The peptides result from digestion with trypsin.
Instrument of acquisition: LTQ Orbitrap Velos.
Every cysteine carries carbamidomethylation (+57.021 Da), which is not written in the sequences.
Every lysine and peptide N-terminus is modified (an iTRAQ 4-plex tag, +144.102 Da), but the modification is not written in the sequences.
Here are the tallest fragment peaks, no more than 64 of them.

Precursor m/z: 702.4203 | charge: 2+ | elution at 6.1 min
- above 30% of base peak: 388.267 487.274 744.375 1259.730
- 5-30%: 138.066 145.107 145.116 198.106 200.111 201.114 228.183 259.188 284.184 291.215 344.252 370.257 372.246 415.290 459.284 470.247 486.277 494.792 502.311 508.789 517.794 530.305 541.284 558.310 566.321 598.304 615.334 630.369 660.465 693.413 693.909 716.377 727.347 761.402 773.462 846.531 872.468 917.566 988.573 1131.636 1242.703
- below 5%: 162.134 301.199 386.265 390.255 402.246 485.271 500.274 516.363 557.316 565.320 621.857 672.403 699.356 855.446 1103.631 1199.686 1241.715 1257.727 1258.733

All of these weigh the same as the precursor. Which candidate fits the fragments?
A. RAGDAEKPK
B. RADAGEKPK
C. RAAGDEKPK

Answer: B
b and y ions matched: 10 for A, 14 for B and 10 for C.

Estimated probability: 0.99
Fragment annotation: y2 388.267; b3 487.274; b6 744.375; a6 716.377; y1 291.215; b3-NH3 470.247; b7^2 508.789; AGEK internal 530.305; intact tag 145.107; y6 917.566; y2-H2O 370.257; precursor-NH3^2 693.909; y3 660.465; b6-NH3 727.347; b5 615.334; y5 846.531; b4 558.310; y6^2 459.284; precursor-H2O^2 693.413; b5-NH3 598.304; b4-NH3 541.284; b2 372.246; a2 344.252; b7-NH3^2 500.274; EK internal 402.246; b8^2 557.316; y8 1103.631